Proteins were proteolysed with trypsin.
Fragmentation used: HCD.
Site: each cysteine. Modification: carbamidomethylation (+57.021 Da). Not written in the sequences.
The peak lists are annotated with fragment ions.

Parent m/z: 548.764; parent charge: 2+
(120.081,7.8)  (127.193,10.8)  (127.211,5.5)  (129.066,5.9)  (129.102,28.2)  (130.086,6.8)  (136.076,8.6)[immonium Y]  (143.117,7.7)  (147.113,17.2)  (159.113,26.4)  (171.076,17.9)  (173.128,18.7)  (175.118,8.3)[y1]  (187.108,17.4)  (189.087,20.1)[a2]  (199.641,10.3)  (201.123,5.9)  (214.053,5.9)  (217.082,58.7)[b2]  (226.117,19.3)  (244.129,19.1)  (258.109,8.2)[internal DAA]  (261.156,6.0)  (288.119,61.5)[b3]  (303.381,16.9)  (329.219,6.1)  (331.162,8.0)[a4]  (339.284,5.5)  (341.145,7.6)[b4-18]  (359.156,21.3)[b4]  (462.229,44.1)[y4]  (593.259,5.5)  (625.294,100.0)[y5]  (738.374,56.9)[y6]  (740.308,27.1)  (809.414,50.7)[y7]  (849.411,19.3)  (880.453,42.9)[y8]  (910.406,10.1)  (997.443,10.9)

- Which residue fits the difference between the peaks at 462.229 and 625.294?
  The step is 163.065; tyrosine (Y) has residue mass 163.063 and matches it.

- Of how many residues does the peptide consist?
  It contains 10 residues.

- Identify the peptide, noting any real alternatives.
  TDAAIYGTER
Chance of being right: 0.90

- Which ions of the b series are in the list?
  b2, b3 and b4.

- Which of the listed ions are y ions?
  y1, y4, y5, y6, y7 and y8.

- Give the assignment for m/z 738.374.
  The ion y6 gives the peak at m/z 738.374; it corresponds to the last 6 residues (IYGTER), charge 1+.